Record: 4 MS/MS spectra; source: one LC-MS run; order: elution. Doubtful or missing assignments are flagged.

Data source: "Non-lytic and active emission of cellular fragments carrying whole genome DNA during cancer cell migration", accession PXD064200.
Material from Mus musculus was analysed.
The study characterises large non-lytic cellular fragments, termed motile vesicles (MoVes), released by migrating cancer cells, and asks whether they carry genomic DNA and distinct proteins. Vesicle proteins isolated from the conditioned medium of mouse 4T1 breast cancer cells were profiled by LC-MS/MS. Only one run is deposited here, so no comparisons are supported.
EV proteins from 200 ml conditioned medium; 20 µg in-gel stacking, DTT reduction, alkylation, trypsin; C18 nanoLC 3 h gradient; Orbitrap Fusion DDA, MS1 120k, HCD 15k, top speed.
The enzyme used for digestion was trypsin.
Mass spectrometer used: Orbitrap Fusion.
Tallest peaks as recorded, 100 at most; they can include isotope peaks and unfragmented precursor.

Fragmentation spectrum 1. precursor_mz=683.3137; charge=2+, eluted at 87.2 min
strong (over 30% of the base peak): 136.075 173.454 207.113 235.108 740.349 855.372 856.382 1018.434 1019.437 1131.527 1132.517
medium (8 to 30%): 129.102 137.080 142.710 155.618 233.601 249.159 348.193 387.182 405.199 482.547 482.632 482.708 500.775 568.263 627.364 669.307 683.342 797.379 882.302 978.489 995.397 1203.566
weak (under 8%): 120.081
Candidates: {"YALYDATYET[+27.9949]K": "90%"}
PTMs: formylation on T10; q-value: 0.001; Measured neutral mass: 1364.613 Da
Peaks accounted for: 405.199 y3, 568.263 y4, 669.307 y5, 740.349 y6, 855.372 y7, 1018.434 y8, 1131.527 y9, 235.108 b2, 348.193 b3, 129.102 y1-H2O, 387.182 y3-H2O, 207.113 a2, 136.075 imm. Y, 137.080 imm. Y M+1, 856.382 y7 M+1, 1019.437 y8 M+1

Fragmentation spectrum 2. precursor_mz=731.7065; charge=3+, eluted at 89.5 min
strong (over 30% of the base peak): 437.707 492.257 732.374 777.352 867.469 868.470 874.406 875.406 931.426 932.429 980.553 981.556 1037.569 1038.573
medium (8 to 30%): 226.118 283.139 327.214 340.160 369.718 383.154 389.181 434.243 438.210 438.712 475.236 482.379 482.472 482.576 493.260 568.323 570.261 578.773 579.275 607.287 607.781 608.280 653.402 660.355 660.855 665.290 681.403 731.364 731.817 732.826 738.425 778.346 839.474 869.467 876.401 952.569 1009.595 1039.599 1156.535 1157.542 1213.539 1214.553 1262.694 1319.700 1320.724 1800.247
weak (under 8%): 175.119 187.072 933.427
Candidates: {"RGLP[+15.9949]GALGEIGPQGPP[+15.9949]GDP[+15.9949]GFR": "70%"}
Measured neutral mass: 2192.098 Da
Peaks accounted for: 175.119 y1, 492.257 y4, 607.287 y5, 777.352 y7, 389.181 y7^2, 874.406 y8, 437.707 y8^2, 931.426 y9, 1156.535 y11, 578.773 y11^2, 327.214 b3, 568.323 b6, 681.403 b7, 738.425 b8, 369.718 b8^2, 867.469 b9, 434.243 b9^2, 980.553 b10, 1037.569 b11, 1262.694 b13, 1319.700 b14, 660.355 b14^2, 475.236 y4-NH3, 570.261 y11-NH3^2, 839.474 a9, 187.072 internal GE, 226.118 internal PQ, 283.139 internal GPQ, 340.160 internal GPQG, 383.154 internal PP[+15.9949]GD, 438.210 y8^2 M+1, 438.712 y8^2 M+2, 493.260 y4 M+1, 579.275 y11^2 M+1, 660.855 b14^2 M+1, 868.470 b9 M+1, 869.467 b9 M+2, 875.406 y8 M+1, 876.401 y8 M+2, 932.429 y9 M+1, 933.427 y9 M+2, 981.556 b10 M+1, 1038.573 b11 M+1, 1157.542 y11 M+1

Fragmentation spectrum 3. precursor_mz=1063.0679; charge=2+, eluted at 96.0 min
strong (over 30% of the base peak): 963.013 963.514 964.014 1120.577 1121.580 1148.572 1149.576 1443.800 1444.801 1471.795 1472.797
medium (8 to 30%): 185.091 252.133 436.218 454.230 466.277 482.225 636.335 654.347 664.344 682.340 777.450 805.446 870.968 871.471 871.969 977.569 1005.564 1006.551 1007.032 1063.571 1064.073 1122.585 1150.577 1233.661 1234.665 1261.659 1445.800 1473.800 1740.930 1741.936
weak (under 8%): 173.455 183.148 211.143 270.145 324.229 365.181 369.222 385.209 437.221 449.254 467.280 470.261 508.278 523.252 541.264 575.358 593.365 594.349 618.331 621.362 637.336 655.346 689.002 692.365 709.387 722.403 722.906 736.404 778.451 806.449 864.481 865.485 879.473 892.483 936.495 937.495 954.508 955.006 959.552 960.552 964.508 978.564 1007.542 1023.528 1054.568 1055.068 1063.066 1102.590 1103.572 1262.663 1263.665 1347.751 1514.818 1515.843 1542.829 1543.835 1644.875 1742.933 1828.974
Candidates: {"LSPSPTAPILPS[+27.9949]GPSTQPPPR": "50%"}
Measured neutral mass: 2124.121 Da
Peaks accounted for: 369.222 y3, 466.277 y4, 879.473 y8, 936.495 y9, 1148.572 y11, 1261.659 y12, 1471.795 y14, 736.404 y14^2, 1542.829 y15, 1740.930 y17, 870.968 y17^2, 963.013 y19^2, 385.209 b4, 654.347 b7, 864.481 b9, 977.569 b10, 449.254 y4-NH3, 954.508 y19-NH3^2, 636.335 b7-H2O, 959.552 b10-H2O, 1054.568 precursor-NH3^2, 1063.066 precursor^2, 252.133 internal PTA-H2O, 270.145 internal PTA, 324.229 internal PIL, 454.230 internal PSPTA, 593.365 internal PTAPIL, 467.280 y4 M+1, 637.336 b7-H2O M+1, 655.346 b7 M+1, 865.485 b9 M+1, 871.471 y17^2 M+1, 871.969 y17^2 M+2, 937.495 y9 M+1, 955.006 y19-NH3^2 M+1, 960.552 b10-H2O M+1, 963.514 y19^2 M+1, 964.014 y19^2 M+2, 964.508 y19^2 M+3, 978.564 b10 M+1, 1055.068 precursor-NH3^2 M+1, 1063.571 precursor^2 M+1, 1064.073 precursor^2 M+2, 1149.576 y11 M+1, 1150.577 y11 M+2, 1262.663 y12 M+1, 1263.665 y12 M+2, 1472.797 y14 M+1, 1473.800 y14 M+2, 1543.835 y15 M+1, 1741.936 y17 M+1, 1742.933 y17 M+2

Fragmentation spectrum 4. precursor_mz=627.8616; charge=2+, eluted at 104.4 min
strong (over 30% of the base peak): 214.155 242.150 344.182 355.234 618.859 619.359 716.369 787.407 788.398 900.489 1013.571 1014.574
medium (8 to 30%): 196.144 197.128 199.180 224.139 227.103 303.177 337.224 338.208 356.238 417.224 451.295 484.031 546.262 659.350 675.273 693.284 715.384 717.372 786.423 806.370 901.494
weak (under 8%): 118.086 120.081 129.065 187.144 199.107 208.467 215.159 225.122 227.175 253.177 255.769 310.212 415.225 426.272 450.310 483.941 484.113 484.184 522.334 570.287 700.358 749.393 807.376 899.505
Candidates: {"QLLLAGLQN[+0.9840]AGR": "60%", "QLLLAGLQ[+0.9840]NAGR": "40%"}
Measured neutral mass: 1253.709 Da
Peaks accounted for (best match): 303.177 y3, 546.262 y5, 659.350 y6, 716.369 y7, 787.407 y8, 900.489 y9, 1013.571 y10, 242.150 b2, 355.234 b3, 224.139 b2-H2O, 225.122 b2-NH3, 337.224 b3-H2O, 338.208 b3-NH3, 450.310 b4-H2O, 451.295 b4-NH3, 522.334 b5-NH3, 214.155 a2, 618.859 precursor-H2O^2, 129.065 internal AG, 199.180 internal LL-CO, 227.175 internal LL, 215.159 a2 M+1, 356.238 b3 M+1, 619.359 precursor-H2O^2 M+1, 717.372 y7 M+1, 901.494 y9 M+1, 1014.574 y10 M+1